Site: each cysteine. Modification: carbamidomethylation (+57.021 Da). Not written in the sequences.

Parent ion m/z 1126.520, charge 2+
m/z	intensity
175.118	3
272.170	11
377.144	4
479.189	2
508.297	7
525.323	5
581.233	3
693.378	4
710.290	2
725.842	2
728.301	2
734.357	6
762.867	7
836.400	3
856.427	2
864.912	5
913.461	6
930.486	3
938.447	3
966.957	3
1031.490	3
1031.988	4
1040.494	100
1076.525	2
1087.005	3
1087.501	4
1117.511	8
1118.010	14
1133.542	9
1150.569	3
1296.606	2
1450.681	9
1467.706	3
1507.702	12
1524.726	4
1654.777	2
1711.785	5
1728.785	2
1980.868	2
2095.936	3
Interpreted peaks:
175.118 → y1
272.170 → y2
525.323 → y4
930.486 → y8
1150.569 → y10
1467.706 → y13
734.357 → y13++
1524.726 → y14
762.867 → y14++
836.400 → y15++
864.912 → y16++
938.447 → y17++
966.957 → y18++
1040.494 → y19++
377.144 → b4
581.233 → b6
728.301 → b7
1980.868 → b19
508.297 → y4-NH3
693.378 → y6-NH3
913.461 → y8-NH3
1076.525 → y9-NH3
1133.542 → y10-NH3
1296.606 → y11-NH3
1450.681 → y13-NH3
725.842 → y13-NH3++
1507.702 → y14-NH3
1654.777 → y15-NH3
1711.785 → y16-NH3
710.290 → b7-H2O
1117.511 → precursor-H2O++
1118.010 → precursor-NH3++
Peptide call: GDFGFGFGPGYGYGYGQPRPR
P(correct): 99%
Modifications: none; Chemical formula: C106H138N28O28; Monoisotopic mass: 2251.0235 Da; Explained intensity: 91%; Species: Drosophila melanogaster; Stretches of unproven order: G1-D2, P9-Y11, G12-Y13, G14-Q17, P18-R19

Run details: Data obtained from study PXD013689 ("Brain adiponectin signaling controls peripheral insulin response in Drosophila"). Species sampled: Drosophila melanogaster. Sample details: material: whole larvae lysate; extract: anti-Myc immunoprecipitation. Digestion: trypsin. Acquisition instrument: Q Exactive.